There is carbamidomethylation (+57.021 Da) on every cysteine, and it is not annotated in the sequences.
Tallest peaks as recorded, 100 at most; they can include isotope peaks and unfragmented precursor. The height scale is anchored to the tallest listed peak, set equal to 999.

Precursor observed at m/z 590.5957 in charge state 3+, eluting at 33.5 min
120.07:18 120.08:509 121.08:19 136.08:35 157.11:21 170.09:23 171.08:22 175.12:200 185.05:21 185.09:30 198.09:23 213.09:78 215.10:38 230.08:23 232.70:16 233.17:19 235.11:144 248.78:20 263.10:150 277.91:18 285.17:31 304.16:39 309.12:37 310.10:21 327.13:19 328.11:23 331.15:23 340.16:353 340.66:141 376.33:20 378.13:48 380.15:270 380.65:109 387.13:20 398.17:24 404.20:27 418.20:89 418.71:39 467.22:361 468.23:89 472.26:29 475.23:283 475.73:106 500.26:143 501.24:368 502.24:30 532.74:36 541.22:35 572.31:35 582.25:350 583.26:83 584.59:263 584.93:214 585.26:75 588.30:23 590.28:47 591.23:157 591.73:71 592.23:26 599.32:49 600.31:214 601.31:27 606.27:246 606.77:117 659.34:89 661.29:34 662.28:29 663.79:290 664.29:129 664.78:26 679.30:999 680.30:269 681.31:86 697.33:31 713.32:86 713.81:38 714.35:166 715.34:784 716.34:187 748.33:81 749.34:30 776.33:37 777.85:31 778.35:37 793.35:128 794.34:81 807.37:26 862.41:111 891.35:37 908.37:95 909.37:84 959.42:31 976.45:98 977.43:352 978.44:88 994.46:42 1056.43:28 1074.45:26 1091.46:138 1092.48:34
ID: RQSQ[Deamidated]VDFDNPDYER [85%]; else RQ[Deamidated]SQVDFDNPDYER [15%]
The doubt is over which residue is modified.
Precursor mass error: +0.0 ppm; Backbone bonds with an ion: 11 of 13; Source protein: Hypoxia-inducible factor 1-alpha inhibitor (HIF1AN, Q9NWT6); Residues: 238-251; Precursor neutral mass: 1768.765 Da; Order not fixed by the main ion series: R1-Q2, S3-Q4
Assigned peaks, taking the likeliest candidate: 120.08 is imm. F | 121.08 is imm. F isotope | 136.08 is imm. Y | 157.11 is y1-H2O | 175.12 is y1 | 185.09 is int PD-CO | 213.09 is int PD | 215.10 is int VD | 230.08 is int DN | 235.11 is int DF-CO | 263.10 is int DF | 285.17 is b2 | 304.16 is y2 | 327.13 is int DNP | 331.15 is y5-H2O++ | 340.16 is y5++ | 340.66 is y5++ isotope | 378.13 is int DFD | 467.22 is y3 | 468.23 is y3 isotope | 501.24 is b4 | 502.24 is b4 isotope | 572.31 is a5 | 582.25 is y4 | 583.26 is y4 isotope | 584.59 is p-H2O+++ | 584.93 is p-H2O+++ isotope | 585.26 is p-H2O+++ 2nd isotope | 600.31 is b5 | 601.31 is b5 isotope | 661.29 is y5-H2O | 662.28 is y5-NH3 | 679.30 is y5 | 680.30 is y5 isotope | 681.31 is y5 2nd isotope | 697.33 is b6-H2O | 715.34 is b6 | 716.34 is b6 isotope | 793.35 is y6 | 862.41 is b7 | 891.35 is y7-NH3 | 908.37 is y7 | 909.37 is y7 isotope | 959.42 is b8-H2O | 977.43 is b8 | 1074.45 is b9-NH3 | 1091.46 is b9

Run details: Origin (species): Homo sapiens. Tandem mass spectra were obtained by HCD.